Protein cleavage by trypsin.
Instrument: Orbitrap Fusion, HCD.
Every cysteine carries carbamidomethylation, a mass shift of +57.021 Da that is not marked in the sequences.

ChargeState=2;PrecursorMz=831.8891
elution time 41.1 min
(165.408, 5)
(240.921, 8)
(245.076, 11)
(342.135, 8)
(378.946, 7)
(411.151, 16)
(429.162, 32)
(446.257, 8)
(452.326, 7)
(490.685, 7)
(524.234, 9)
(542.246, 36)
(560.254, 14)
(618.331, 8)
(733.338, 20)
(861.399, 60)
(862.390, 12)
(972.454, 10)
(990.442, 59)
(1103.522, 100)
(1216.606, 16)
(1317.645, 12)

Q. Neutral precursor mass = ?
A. From (m/z − 1.00728) × 2 we get 1661.764 Da.

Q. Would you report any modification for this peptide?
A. No, none.

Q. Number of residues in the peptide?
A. 16 residues.

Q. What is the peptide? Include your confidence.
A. DETTIIEGAGDDADIK (high, 99%)

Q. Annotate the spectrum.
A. 1103.522 [y11], 861.399 [y9], 990.442 [y10], 542.246 [b5-H2O], 429.162 [b4-H2O], 733.338 [y7], 1216.606 [y12], 560.254 [b5], 1317.645 [y13], 245.076 [b2], 446.257 [y4]

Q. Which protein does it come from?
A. Chaperonin GroEL (groL2, A0A0D8FWT3), residues 326 to 341.

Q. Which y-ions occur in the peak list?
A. y4, y7, y9, y10, y11, y12 and y13.